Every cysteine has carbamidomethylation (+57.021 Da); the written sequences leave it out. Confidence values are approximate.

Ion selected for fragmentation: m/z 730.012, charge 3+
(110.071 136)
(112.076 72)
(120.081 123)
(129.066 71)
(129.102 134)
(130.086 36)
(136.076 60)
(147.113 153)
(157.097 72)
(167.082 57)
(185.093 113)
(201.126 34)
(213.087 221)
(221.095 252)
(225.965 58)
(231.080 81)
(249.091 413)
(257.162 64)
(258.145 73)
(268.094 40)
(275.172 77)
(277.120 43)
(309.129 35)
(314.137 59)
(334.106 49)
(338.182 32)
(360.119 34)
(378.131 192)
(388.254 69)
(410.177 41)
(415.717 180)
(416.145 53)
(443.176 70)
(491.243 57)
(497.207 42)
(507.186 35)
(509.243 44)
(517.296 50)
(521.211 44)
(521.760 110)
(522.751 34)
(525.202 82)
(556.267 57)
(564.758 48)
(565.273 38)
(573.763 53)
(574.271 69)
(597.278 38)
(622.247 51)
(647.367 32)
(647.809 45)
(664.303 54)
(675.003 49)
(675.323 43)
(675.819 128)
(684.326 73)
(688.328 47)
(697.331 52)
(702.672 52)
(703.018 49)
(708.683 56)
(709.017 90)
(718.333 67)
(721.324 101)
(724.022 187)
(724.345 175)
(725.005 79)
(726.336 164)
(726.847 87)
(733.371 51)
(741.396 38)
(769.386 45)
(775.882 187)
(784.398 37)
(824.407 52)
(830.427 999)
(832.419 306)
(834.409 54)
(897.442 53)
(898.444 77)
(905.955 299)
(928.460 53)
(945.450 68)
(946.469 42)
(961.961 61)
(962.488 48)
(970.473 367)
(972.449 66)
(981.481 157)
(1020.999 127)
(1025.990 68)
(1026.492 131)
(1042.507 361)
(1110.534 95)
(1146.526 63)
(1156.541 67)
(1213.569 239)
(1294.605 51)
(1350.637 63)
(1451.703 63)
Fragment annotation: 147.11 y_1 +K; 275.17 y_2 +Q; 388.25 y_3 +L; 517.30 y_4 +E; 733.37 y_6 +SE; 830.43 y_7 +P; 415.72 y_7(2+); 945.45 y_8 +D; 1042.51 y_9 +P; 521.76 y_9(2+); 1156.54 y_10 +N; 1213.57 y_11 +G; 1350.64 y_12 +H; 675.82 y_12(2+); 726.34 y_13(2+) +T; 775.88 y_14(2+) +V; 832.42 y_15(2+) +L; 905.96 y_16(2+) +F; 970.47 y_17(2+) +E; 1021.00 y_18(2+) +T; 249.09 b_2 +M[Oxidation]T; 378.13 b_3 +E; 525.20 b_4 +F; 1146.53 b_10; 573.76 b_10(2+); 129.10 y_1-H2O; 130.09 y_1-NH3; 257.16 y_2-H2O; 258.15 y_2-NH3; 897.44 y_16-NH3(2+); 961.96 y_17-NH3(2+); 185.09 b_2-CH4SO; 231.08 b_2-H2O; 314.14 b_3-CH4SO; 360.12 b_3-H2O; 507.19 b_4-H2O; 564.76 b_10-H2O(2+); 1294.61 b_12-CH4SO; 221.10 a_2; 497.21 a_4; 708.68 parent-CH4SO(3+); 724.02 parent-H2O(3+); 724.35 parent-NH3(3+); 213.09 int(PD); 277.12 int(EF); 309.13 int(HGN); 338.18 int(VTH); 410.18 int(THGN); 443.18 int(PSEE); 110.07 imm. H; 120.08 imm. F; 709.02 parent-CH4SO(3+) iso1
Best match: M[Oxidation]TEFLVTHGNPDPSEELQK (prob. 99%)
Theoretical neutral mass: 2187.0154 Da
Matched intensity: 72%
Bond coverage: 17 of 18
Neutral mass: 2187.014 Da
Order not fixed by the main ion series: S14-E15

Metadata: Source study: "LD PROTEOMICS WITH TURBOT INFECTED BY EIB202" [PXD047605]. Taxon: Scophthalmus maximus. Conditions of this sample: material: liver lipid droplets; time: 48 hours post-injection; treatment: PBS injection (control). Protease for the digest: trypsin. Fragment spectra were generated by HCD and measured on Q Exactive HF.